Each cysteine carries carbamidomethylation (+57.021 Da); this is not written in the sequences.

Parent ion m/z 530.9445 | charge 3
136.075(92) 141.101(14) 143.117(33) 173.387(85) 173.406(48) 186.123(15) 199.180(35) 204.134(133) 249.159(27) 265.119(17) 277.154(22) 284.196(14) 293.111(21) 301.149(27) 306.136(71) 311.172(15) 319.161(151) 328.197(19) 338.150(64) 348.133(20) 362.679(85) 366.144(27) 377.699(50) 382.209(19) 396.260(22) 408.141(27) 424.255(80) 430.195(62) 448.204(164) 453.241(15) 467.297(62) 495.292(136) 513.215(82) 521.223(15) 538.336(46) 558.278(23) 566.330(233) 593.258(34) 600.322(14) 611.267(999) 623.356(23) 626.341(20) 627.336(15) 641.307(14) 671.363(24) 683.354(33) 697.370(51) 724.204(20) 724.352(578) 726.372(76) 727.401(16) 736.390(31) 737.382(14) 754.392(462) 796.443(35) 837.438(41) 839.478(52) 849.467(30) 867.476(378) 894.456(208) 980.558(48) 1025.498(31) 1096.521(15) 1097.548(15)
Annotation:
204.134  y2 +GK
319.161  y3 +D
448.204  y4 +E
611.267  y5 +Y
306.136  y5++
724.352  y6 +I
362.679  y6++
837.438  y7 +L
894.456  y8 +G
1025.498  y9 +M
382.209  b5
495.292  b6 +I
566.330  b7 +A
697.370  b8 +M
754.392  b9 +G
867.476  b10 +L
980.558  b11 +I
186.123  y2-H2O
301.149  y3-H2O
430.195  y4-H2O
593.258  y5-H2O
849.467  b10-H2O
141.101  a2
467.297  a6
538.336  a7
839.478  a10
249.159  internal IY-CO
265.119  internal YE-CO
277.154  internal IY
284.196  internal GLI
293.111  internal YE
311.172  internal PVGG
408.141  internal YED
424.255  internal PVGGI
521.223  internal IYED
136.075  immonium Y
Sequence: APVGGIAMGLIYEDGK
Assignment confidence: 99%
Modifications: none
Calculated mass: 1589.8123 Da
Explained intensity: 83%
Bond coverage: 10 of 15
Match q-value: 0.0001

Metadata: Species: Ferrimicrobium acidiphilum DSM 19497. Sample details: run type: fraction series; strain: DSM 19497; material: cells; fraction: basic reverse phase fraction 11. The proteins underwent trypsin digestion. Data were collected with HCD fragmentation on Orbitrap Fusion.